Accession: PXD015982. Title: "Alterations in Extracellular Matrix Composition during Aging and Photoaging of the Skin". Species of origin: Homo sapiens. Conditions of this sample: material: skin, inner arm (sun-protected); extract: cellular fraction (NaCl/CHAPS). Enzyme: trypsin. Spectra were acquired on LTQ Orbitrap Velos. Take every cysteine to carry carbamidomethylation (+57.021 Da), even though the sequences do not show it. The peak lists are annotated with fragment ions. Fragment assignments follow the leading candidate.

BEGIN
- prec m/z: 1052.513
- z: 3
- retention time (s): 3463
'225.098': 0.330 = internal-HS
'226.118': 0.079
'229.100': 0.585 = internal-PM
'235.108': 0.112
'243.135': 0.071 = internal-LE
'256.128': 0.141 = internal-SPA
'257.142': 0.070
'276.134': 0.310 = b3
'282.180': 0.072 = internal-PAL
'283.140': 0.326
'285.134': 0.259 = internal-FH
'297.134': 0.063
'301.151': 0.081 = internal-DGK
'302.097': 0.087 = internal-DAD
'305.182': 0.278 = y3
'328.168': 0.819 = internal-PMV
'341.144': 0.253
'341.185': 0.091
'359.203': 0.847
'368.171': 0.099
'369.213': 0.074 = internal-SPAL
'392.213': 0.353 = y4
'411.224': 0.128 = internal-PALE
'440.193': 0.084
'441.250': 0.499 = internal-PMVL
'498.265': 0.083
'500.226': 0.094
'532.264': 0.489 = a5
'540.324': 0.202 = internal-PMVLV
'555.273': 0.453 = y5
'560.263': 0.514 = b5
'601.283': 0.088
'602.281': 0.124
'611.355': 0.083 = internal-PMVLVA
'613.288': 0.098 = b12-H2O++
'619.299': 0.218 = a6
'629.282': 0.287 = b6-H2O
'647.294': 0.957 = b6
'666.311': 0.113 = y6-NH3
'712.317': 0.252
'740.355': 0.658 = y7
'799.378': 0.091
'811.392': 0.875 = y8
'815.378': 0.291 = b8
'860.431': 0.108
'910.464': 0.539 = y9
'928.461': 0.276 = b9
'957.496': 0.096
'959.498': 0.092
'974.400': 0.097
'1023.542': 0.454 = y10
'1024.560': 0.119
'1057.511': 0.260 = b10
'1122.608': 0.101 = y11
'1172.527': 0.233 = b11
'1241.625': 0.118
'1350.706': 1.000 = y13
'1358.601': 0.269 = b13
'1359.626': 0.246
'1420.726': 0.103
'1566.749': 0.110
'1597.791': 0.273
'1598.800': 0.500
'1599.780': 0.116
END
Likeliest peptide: FGAFHSPALEDADFDGKPMVLVAGQYSTGK
How sure: almost certain
Formula: C143H211N35O44S
Calculated mass: 3154.5070 Da